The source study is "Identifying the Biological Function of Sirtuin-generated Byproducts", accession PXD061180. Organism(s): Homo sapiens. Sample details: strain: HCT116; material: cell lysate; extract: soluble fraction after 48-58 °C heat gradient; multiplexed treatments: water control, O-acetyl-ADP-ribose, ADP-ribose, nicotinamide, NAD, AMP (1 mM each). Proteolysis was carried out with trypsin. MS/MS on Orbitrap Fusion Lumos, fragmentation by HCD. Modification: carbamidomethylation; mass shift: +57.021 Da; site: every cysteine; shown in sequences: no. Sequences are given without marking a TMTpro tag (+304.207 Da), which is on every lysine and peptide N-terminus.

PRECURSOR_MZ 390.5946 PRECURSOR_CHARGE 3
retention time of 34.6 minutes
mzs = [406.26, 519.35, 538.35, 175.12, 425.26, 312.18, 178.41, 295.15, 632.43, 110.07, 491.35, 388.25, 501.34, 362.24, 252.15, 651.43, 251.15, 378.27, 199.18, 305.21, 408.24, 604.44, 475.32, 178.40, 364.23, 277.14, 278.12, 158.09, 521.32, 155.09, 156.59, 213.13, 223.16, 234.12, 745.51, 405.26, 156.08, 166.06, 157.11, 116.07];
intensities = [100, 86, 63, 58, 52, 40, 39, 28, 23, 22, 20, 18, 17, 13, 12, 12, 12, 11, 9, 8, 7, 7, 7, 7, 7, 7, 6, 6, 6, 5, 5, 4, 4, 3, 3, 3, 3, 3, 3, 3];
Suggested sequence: TLILLHR (prob. 95%); TLLLLHR (prob. 5%)
The I/L forms fit the peaks equally well.
Modifications: only the fixed ones | Theoretical neutral mass: 1168.7617 Da | Mass error: +0.3 ppm | Backbone bonds with an ion: 6 of 6
Assignments (best match): 175.12 (y_1), 312.18 (y_2), 156.59 (y_2^2), 425.26 (y_3), 213.13 (y_3^2), 538.35 (y_4), 651.43 (y_5), 406.26 (b_1), 519.35 (b_2), 632.43 (b_3), 745.51 (b_4), 157.11 (y_1-H2O), 158.09 (y_1-NH3), 295.15 (y_2-NH3), 408.24 (y_3-NH3), 521.32 (y_4-NH3), 501.34 (b_2-H2O), 378.27 (a_1), 491.35 (a_2), 604.44 (a_3), 223.16 (internal LH-CO), 251.15 (internal LH), 364.23 (internal LLH), 110.07 (imm. H), 305.21 (tag ion)